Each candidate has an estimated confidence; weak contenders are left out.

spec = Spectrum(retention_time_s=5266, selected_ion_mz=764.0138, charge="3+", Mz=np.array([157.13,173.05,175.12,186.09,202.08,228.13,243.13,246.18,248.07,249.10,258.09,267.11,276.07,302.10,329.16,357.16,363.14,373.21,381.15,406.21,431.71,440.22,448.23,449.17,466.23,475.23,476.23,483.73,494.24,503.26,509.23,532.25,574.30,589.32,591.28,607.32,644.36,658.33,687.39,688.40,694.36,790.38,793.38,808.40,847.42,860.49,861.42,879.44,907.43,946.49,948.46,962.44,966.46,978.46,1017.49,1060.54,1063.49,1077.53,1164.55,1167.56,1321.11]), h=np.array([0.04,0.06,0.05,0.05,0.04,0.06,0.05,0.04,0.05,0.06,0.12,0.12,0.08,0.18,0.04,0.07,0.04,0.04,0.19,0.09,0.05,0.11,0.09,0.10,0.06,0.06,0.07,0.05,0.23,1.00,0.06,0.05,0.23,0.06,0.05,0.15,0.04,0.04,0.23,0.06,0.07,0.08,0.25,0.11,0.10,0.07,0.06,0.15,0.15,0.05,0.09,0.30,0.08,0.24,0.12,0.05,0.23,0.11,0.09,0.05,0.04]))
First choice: EHNIISNASC[+57.0215]TTN[+0.9840]C[+57.0215]LAPC[+57.0215]VK (prob. 0.99)
Calculated mass: 2289.0188 Da
Explained intensity: 69%
Protein's organism: Aquifex aeolicus
Neutral mass: 2289.020 Da
Order not shown by the fragments: E1-H2, V19-K20
Ion assignments: [(186.09, "internal NA"), (202.08, "internal SN"), (228.13, "internal NI"), (246.18, "y2"), (248.07, "internal SC[+57.0215]"), (249.10, "b2-18"), (258.09, "internal PC[+57.0215]"), (267.11, "b2"), (276.07, "internal N[+0.9840]C[+57.0215]"), (357.16, "internal PC[+57.0215]V"), (363.14, "b3-18"), (381.15, "b3"), (406.21, "y3"), (431.71, "b8-17^2"), (440.22, "b8^2"), (475.23, "b9-17^2"), (476.23, "b4-18"), (483.73, "b9^2"), (494.24, "b4"), (503.26, "y4"), (532.25, "y9^2"), (574.30, "y5"), (589.32, "b5-18"), (607.32, "b5"), (687.39, "y6"), (694.36, "b6"), (790.38, "b7-18"), (808.40, "b7"), (847.42, "y7"), (861.42, "b8-18"), (879.44, "b8"), (948.46, "b9-18"), (962.44, "y8"), (966.46, "b9"), (1063.49, "y9"), (1164.55, "y10")]

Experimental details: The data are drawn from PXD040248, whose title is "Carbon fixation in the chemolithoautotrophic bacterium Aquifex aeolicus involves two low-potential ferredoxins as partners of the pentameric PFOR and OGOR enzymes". Species: Aquifex aeolicus. Sample details: strain: VF5; material: cells; medium: SME mineral medium with thiosulfate under H2/CO2; time: late exponential phase; extract: total protein extract (5% SDS), S-Trap digestion. Proteins were proteolysed with trypsin. Precursors were fragmented using HCD; instrument: Q Exactive.